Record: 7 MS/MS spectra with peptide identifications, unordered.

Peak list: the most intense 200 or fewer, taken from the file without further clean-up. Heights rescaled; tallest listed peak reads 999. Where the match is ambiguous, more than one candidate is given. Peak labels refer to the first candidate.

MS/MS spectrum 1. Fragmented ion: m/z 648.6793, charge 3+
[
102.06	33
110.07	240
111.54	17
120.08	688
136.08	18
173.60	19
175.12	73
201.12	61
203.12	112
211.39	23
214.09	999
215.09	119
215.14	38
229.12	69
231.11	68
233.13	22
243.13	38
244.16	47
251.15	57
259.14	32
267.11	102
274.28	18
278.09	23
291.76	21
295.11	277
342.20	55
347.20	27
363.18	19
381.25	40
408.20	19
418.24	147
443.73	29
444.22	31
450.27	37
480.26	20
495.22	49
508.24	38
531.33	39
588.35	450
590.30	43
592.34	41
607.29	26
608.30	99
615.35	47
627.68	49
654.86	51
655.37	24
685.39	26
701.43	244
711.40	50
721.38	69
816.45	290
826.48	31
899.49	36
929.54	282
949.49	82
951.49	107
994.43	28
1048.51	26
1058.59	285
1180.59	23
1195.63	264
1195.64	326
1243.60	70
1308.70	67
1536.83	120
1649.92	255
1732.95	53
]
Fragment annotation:
175.12,y1
347.20,y3
418.24,y4
531.33,y5
588.35,y6
701.43,y7
816.45,y8
929.54,y9
1058.59,y10
1195.64,y11
1308.70,y12
654.86,y12++
711.40,y13++
1536.83,y14
1649.92,y15
295.11,b2
408.20,b3
443.73,b7++
508.24,b8++
1243.60,b10
259.14,y2-NH3
1732.95,y16-CH4SO
231.11,b2-CH4SO
685.39,b6-CH4SO
951.49,b8-CH4SO
201.12,internal-ID-CO
215.14,internal-EL-CO
229.12,internal-ID
243.13,internal-EL
251.15,internal-IH
267.11,internal-HE
342.20,internal-IDI
495.22,internal-HELD
102.06,imm(E)
110.07,imm(H)
120.08,imm(F)
655.37,y12++ 13C
Sequence: FM[Oxidation]IDIIHELDIGLAATR
P(correct): 0.99
Bonds covered: 14 of 16 | Protein match: Matrilin-4 isoform X1 (matn4, A0AC58JRA4) | Organism: Danio rerio

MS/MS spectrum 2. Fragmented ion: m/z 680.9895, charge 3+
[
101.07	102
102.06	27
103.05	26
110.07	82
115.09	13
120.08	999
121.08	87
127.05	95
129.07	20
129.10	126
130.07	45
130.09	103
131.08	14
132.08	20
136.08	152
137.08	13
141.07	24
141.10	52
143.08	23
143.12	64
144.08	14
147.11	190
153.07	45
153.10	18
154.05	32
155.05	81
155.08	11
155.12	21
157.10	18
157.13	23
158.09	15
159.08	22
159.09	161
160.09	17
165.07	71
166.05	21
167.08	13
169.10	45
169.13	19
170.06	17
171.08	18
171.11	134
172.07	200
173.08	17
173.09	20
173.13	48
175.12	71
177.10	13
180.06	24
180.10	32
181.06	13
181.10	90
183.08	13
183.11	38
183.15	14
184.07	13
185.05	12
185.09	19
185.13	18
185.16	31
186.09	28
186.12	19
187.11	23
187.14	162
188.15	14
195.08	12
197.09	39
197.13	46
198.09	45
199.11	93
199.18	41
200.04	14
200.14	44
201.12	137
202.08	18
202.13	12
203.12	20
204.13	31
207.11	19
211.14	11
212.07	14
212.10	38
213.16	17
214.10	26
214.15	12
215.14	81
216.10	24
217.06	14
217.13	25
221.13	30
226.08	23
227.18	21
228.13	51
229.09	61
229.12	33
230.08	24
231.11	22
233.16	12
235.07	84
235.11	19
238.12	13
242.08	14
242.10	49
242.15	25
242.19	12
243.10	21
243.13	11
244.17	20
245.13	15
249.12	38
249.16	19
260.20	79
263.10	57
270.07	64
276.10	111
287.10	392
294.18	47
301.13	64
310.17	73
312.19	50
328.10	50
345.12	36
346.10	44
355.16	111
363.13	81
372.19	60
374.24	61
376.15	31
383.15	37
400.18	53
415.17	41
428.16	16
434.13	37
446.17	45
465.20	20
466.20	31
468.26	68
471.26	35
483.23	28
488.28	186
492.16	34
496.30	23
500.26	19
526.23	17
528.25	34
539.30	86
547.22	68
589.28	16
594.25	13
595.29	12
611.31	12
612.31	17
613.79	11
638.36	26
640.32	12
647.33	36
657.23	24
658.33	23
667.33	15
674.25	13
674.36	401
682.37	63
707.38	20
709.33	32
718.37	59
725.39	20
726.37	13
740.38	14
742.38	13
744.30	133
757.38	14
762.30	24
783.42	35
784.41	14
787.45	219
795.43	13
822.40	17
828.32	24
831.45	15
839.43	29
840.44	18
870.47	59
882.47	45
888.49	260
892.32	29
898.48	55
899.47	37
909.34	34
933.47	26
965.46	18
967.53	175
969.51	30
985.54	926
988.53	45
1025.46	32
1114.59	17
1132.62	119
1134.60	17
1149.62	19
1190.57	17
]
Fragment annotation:
147.11,y1
260.20,y2
374.24,y3
488.28,y4
674.36,y5
787.45,y6
888.49,y7
985.54,y8
1132.62,y9
172.07,b2
287.10,b3
400.18,b4
547.22,b5
762.30,b7
909.34,b8
129.10,y1-H2O
130.09,y1-NH3
242.19,y2-H2O
471.26,y4-NH3
967.53,y8-H2O
155.05,b2-NH3
270.07,b3-NH3
744.30,b7-H2O
892.32,b8-NH3
144.08,a2
372.19,a4
171.11,internal-PT-CO
181.10,internal-PT-H2O
187.14,internal-TL-CO
197.13,internal-TL-H2O
198.09,internal-QS-H2O
199.11,internal-PT
200.14,internal-NI-CO
201.12,internal-DI-CO
202.08,internal-ND-CO
215.14,internal-TL
216.10,internal-QS
217.06,internal-SM[Oxidation]-H2O
217.13,internal-FP-CO
228.13,internal-NI
229.09,internal-NN
229.12,internal-DI
230.08,internal-ND
235.07,internal-SM[Oxidation]
245.13,internal-FP
276.10,internal-M[Oxidation]Q
294.18,internal-PTL-H2O
301.13,internal-WN
312.19,internal-PTL
345.12,internal-M[Oxidation]QS-H2O
363.13,internal-M[Oxidation]QS
376.15,internal-DIM[Oxidation]
415.17,internal-WNN
528.25,internal-LWNN
612.31,internal-PTLWN
101.07,imm(Q)
120.08,imm(F)
159.09,imm(W)
121.08,imm(F) 13C
160.09,imm(W) 13C
173.08,b2 13C
188.15,internal-TL-CO 13C
202.13,internal-DI-CO 13C
Sequence: GNDIM[Oxidation]QSM[Oxidation]FPTLWNNIK
P(correct): 0.99
Bonds covered: 14 of 16 | Protein match: Apolipoprotein Bb, tandem duplicate 1 isoform X1 (apobb.1, A0A8M2B7H0) | Organism: Danio rerio

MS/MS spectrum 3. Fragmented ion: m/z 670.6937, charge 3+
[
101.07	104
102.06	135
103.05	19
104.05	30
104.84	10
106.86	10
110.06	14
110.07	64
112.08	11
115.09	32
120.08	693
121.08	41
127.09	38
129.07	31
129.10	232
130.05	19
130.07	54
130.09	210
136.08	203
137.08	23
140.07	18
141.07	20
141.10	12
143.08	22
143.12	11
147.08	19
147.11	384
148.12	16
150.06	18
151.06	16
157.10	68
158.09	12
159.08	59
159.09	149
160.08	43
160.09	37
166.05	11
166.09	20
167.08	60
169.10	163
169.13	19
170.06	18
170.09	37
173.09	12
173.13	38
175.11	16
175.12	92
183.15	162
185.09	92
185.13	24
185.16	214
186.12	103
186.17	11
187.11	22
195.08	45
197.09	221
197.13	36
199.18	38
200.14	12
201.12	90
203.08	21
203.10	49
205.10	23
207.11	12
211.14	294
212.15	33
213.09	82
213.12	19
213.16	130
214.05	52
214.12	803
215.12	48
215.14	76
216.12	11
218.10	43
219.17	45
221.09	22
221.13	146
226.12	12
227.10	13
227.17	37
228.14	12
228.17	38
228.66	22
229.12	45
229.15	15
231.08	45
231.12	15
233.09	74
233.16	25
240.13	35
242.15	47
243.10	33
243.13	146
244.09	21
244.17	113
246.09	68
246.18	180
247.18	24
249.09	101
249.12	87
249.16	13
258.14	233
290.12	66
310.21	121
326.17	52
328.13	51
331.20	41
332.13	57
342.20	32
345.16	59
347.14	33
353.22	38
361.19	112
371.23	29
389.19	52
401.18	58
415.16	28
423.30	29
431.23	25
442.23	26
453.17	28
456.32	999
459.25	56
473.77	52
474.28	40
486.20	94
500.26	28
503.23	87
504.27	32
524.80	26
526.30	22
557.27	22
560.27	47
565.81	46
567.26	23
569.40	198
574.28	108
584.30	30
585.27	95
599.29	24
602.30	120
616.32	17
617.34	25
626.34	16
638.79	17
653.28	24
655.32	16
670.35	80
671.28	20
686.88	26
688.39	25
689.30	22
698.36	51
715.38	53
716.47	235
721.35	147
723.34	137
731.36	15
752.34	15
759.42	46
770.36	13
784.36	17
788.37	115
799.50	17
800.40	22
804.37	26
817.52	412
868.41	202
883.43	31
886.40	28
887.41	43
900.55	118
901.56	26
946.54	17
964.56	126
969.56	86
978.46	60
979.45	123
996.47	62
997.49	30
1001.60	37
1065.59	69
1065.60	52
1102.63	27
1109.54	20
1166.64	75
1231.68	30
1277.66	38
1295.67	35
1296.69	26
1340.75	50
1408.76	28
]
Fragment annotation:
147.11,y1
246.18,y2
456.32,y4
228.66,y4++
569.40,y5
716.47,y6
817.52,y7
964.56,y8
1065.60,y9
1166.64,y10
214.12,b2
345.16,b3
503.23,b5
602.30,b6
715.38,b7
129.10,y1-H2O
130.09,y1-NH3
228.17,y2-H2O
229.15,y2-NH3
900.55,y8-CH4SO
946.54,y8-H2O
473.77,y8-H2O++
1001.60,y9-CH4SO
197.09,b2-NH3
328.13,b3-NH3
486.20,b5-NH3
585.27,b6-NH3
698.36,b7-NH3
186.12,a2
141.07,internal-TG-H2O
157.10,internal-GV
159.08,internal-TG
175.11,internal-TT-CO
183.15,internal-LP-CO
185.09,internal-TT-H2O
185.16,internal-VI-CO
203.10,internal-TT
205.10,internal-MT-CO
211.14,internal-LP
213.16,internal-VI
215.14,internal-IE-CO
218.10,internal-NM-CO
221.09,internal-TM[Oxidation]-CO
221.13,internal-TF-CO
231.08,internal-TM[Oxidation]-H2O
233.09,internal-MT
240.13,internal-TGV-H2O
243.13,internal-IE
246.09,internal-NM
249.09,internal-TM[Oxidation]
249.12,internal-TF
258.14,internal-TGV
290.12,internal-MTG
310.21,internal-PLV
342.20,internal-VIE
347.14,internal-NMT
371.23,internal-TGVI
389.19,internal-MTGV
423.30,internal-LPLV
102.06,imm(E)
104.05,imm(M)
120.08,imm(F)
121.08,imm(F) 13C
148.12,y1 13C
186.17,internal-VI-CO 13C
212.15,internal-LP 13C
215.12,b2 13C
247.18,y2 13C
474.28,y8-H2O++ 13C
Sequence: VNMTGVIETTM[Oxidation]TFLPLVK
P(correct): 0.99
Bonds covered: 14 of 17 | Protein match: Retinol dehydrogenase 5 (11-cis/9-cis) (rdh5, F1RCW4) | Organism: Danio rerio

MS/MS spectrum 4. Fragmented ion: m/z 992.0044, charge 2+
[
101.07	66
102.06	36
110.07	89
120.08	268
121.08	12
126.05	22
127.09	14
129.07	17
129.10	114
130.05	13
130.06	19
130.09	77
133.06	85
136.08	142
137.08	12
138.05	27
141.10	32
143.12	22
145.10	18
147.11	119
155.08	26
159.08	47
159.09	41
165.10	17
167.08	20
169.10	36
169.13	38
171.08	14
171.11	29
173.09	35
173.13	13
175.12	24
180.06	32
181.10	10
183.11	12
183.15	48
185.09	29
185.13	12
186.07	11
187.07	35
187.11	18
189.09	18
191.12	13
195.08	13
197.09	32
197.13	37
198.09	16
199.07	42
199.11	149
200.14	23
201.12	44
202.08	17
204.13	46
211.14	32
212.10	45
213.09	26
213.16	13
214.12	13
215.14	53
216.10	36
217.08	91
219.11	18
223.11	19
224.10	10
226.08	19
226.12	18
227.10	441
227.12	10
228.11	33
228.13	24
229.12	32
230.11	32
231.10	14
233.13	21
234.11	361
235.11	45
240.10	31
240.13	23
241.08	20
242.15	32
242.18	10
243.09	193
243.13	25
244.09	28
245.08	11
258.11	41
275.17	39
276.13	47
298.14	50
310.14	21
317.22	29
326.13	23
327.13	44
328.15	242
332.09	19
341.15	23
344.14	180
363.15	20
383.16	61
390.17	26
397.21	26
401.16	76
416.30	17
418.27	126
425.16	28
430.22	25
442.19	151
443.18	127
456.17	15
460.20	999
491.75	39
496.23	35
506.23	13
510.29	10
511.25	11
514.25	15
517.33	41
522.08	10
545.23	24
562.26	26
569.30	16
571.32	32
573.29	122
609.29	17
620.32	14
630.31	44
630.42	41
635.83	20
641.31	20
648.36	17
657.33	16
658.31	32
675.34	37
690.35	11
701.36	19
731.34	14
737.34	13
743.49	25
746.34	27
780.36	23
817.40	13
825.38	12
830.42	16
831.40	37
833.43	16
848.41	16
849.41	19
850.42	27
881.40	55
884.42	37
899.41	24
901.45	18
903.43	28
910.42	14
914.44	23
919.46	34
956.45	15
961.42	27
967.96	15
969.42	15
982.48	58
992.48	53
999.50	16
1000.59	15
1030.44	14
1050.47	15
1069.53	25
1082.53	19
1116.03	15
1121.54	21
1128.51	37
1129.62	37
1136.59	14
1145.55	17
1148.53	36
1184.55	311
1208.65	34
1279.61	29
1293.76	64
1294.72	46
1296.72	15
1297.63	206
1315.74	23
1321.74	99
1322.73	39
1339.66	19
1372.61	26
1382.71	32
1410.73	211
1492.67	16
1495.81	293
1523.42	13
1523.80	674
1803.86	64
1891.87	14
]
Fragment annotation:
133.06,y1
234.11,y2
363.15,y3
460.20,y4
573.29,y5
569.30,b5
899.41,b8
956.45,b9
1069.53,b10
1184.55,b11
1297.63,b12
1410.73,b13
1523.80,b14
216.10,y2-H2O
217.08,y2-NH3
442.19,y4-H2O
443.18,y4-NH3
1279.61,b12-H2O
1495.81,a14
143.12,internal-GL-CO
171.11,internal-GL
183.15,internal-PI-CO
185.09,internal-DP-CO
199.11,internal-PE-CO
201.12,internal-LD-CO
211.14,internal-PI
213.09,internal-DP
227.10,internal-PE
229.12,internal-LD
231.10,internal-ET
310.14,internal-PET-H2O
328.15,internal-PET
101.07,imm(Q)
102.06,imm(E)
228.11,internal-PE 13C
235.11,y2 13C
Sequence: SDPIRDSQGLDLLIPETN
P(correct): 0.90
Bonds covered: 11 of 17 | Protein match: Microtubule-associated protein (LOC100001114, A0A8M2B9Z3) | Organism: Danio rerio

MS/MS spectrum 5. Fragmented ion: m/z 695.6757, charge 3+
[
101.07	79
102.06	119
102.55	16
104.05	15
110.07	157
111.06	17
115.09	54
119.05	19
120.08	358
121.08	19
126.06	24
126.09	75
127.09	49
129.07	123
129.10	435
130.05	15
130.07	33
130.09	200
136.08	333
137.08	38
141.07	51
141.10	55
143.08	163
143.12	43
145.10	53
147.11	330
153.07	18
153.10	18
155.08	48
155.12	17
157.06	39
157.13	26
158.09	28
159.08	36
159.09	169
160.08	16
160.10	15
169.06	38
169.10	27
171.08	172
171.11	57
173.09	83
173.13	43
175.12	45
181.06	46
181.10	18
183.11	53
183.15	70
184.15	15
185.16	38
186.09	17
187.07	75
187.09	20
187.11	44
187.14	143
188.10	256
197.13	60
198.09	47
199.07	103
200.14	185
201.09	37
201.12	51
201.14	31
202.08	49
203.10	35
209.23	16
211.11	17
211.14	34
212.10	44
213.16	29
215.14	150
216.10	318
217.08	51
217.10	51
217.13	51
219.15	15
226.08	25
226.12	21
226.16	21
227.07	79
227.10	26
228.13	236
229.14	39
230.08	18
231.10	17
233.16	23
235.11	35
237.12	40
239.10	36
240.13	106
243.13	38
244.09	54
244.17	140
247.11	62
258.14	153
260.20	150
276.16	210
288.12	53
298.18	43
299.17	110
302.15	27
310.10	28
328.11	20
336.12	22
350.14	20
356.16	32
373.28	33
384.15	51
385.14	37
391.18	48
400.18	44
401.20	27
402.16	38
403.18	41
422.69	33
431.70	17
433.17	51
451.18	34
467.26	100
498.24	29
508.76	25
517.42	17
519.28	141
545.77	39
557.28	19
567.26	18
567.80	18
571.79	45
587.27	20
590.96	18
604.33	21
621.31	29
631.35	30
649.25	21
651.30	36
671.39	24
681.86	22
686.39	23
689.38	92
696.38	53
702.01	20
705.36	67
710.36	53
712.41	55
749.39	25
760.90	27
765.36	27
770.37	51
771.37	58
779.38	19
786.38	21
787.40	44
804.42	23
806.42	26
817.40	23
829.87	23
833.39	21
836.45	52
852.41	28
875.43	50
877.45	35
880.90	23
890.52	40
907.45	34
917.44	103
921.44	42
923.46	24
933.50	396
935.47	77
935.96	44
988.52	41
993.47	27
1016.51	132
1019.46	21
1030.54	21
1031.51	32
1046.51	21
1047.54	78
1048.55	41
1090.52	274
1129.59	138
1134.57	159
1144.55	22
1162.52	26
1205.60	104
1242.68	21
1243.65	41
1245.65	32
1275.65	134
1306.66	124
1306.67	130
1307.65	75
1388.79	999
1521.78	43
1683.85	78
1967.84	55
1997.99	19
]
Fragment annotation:
147.11,y1
276.16,y2
391.18,y3
519.28,y4
689.38,y6
836.45,y7
933.50,y8
467.26,y8++
1047.54,y9
1134.57,y10
567.80,y10++
1205.60,y11
1306.66,y12
760.90,y14++
1683.85,y15
935.47,y17++
216.10,b2
402.16,b4
129.10,y1-H2O
130.09,y1-NH3
258.14,y2-H2O
130.07,y2-NH3++
187.09,y3-H2O++
198.09,b2-H2O
199.07,b2-NH3
384.15,b4-H2O
385.14,b4-NH3
649.25,b6-NH3
188.10,a2
288.12,internal-TGE
302.15,internal-PFG
451.18,internal-TGEY
102.06,imm(E)
120.08,imm(F)
136.08,imm(Y)
121.08,imm(F) 13C
137.08,imm(Y) 13C
217.10,b2 13C
Sequence: NTGEYTITASNPFGIKDEK
P(correct): 0.99
Bonds covered: 14 of 18 | Protein match: Titin isoform X1 (ttn.2, A0AC58GHF7) | Organism: Danio rerio

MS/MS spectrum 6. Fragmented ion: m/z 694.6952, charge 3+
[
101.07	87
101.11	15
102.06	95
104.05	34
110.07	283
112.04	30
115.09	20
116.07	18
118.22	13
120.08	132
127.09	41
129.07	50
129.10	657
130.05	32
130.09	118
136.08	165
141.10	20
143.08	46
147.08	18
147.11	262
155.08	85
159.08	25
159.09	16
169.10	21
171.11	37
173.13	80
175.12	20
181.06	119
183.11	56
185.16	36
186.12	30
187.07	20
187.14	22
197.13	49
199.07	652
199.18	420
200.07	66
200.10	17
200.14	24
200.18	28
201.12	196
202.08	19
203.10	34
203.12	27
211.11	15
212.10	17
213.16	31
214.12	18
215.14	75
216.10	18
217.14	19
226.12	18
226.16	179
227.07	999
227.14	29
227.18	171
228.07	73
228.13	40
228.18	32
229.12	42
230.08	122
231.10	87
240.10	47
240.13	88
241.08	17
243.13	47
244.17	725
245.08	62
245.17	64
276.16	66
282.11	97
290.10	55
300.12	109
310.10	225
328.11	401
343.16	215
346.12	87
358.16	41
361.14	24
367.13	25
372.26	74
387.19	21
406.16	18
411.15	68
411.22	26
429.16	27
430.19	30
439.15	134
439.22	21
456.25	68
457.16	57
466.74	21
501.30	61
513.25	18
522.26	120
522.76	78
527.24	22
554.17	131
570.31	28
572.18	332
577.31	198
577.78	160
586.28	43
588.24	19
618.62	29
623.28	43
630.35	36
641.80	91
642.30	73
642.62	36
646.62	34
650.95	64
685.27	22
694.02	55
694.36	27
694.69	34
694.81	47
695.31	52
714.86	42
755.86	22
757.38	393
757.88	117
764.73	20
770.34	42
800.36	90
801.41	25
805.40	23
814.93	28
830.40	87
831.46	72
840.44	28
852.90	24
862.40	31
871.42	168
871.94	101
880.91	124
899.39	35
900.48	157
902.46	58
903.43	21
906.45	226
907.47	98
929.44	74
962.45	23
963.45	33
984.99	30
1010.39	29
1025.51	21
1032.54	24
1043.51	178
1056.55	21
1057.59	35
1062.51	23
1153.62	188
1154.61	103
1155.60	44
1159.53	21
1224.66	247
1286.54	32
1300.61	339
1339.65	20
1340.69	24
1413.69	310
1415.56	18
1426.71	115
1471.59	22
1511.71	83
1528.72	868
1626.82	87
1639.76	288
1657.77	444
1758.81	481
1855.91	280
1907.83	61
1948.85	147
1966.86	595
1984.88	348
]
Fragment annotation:
147.11,y1
276.16,y2
203.10,y3++
900.48,y7
1056.55,y9
1153.62,y10
577.31,y10++
1224.66,y11
1426.71,y13
757.38,y14++
1626.82,y15
1855.91,y17
984.99,y18++
227.18,b2
456.25,b4
929.44,b9
129.10,y1-H2O
130.09,y1-NH3
387.19,y3-H2O
805.40,y15-NH3++
439.22,b4-NH3
199.18,a2
101.11,imm(K)
102.06,imm(E)
228.18,b2 13C
757.88,y14++ 13C
Sequence: ILNDLSSDAPGVPRIEEEK
P(correct): 0.99
Bonds covered: 12 of 18 | Protein match: Cyclic AMP-responsive element-binding protein 1b isoform X1 (creb1b, A0A8M2BF48) | Organism: Danio rerio

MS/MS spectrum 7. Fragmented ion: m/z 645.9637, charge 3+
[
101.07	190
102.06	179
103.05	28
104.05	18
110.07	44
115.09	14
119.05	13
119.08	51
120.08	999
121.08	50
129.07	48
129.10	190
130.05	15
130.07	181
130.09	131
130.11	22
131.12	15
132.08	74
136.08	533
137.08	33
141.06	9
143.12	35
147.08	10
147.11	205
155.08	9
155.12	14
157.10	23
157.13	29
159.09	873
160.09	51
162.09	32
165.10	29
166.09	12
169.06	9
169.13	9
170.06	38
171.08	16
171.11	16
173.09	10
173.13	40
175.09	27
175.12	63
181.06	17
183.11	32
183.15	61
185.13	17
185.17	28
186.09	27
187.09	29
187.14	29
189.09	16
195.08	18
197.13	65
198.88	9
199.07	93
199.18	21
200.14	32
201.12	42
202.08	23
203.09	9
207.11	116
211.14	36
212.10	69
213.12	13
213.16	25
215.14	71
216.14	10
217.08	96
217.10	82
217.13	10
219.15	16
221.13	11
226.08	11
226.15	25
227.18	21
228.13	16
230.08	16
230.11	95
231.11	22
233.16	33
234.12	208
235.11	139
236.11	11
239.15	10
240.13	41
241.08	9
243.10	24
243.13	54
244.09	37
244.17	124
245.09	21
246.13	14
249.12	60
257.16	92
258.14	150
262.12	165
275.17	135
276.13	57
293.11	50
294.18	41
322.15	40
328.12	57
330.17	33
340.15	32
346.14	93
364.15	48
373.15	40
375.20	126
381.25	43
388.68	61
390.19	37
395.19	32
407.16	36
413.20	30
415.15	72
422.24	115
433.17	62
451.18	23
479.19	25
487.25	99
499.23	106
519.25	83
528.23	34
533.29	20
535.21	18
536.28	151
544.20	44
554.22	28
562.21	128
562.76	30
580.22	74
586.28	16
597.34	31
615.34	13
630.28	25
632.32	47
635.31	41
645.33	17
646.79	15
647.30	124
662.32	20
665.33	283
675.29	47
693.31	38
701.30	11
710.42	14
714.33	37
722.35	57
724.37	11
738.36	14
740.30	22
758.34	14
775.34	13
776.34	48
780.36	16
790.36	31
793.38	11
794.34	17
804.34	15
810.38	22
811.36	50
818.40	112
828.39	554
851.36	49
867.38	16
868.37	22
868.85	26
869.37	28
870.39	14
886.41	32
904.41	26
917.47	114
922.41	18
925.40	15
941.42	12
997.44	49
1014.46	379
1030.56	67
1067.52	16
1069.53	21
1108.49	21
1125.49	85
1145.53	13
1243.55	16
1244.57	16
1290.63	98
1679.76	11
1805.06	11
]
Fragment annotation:
147.11,y1
275.17,y2
422.24,y3
536.28,y4
665.33,y5
828.39,y6
1014.46,y7
235.11,b2
364.15,b3
451.18,b4
580.22,b5
693.31,b6
922.41,b8
1108.49,b9
129.10,y1-H2O
130.09,y1-NH3
257.16,y2-H2O
258.14,y2-NH3
810.38,y6-H2O
811.36,y6-NH3
997.44,y7-NH3
499.23,y7-NH3++
1125.49,y8-NH3
562.76,y8-H2O++
217.10,b2-H2O
346.14,b3-H2O
562.21,b5-H2O
675.29,b6-H2O
776.34,b7-H2O
904.41,b8-H2O
207.11,a2
187.14,internal-IT-CO
197.13,internal-IT-H2O
212.10,internal-TQ-H2O
215.14,internal-IT
226.08,internal-EN-H2O
230.11,internal-TQ
234.12,internal-NF-CO
243.13,internal-EI
244.09,internal-EN
262.12,internal-NF
276.13,internal-FQ
293.11,internal-YE
330.17,internal-SEI
407.16,internal-YEN
479.19,internal-WYE
554.22,internal-YENF
101.07,imm(Q)
102.06,imm(E)
120.08,imm(F)
136.08,imm(Y)
159.09,imm(W)
121.08,imm(F) 13C
137.08,imm(Y) 13C
160.09,imm(W) 13C
216.14,internal-IT 13C
231.11,internal-TQ 13C
236.11,b2 13C
Sequence: FSESEITQWYENFQK
P(correct): 0.99
Bonds covered: 12 of 14 | Protein match: Recoverin 3 (rcvrn3, Q1LUD3) | Organism: Danio rerio

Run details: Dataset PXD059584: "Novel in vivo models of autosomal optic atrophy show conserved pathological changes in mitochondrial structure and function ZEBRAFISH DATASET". Sample source (organism): Danio rerio. The protease here was trypsin. Instrument used: Q Exactive. The peak lists were processed by MaxQuant, which moves fragments of known charge to their 1+ m/z.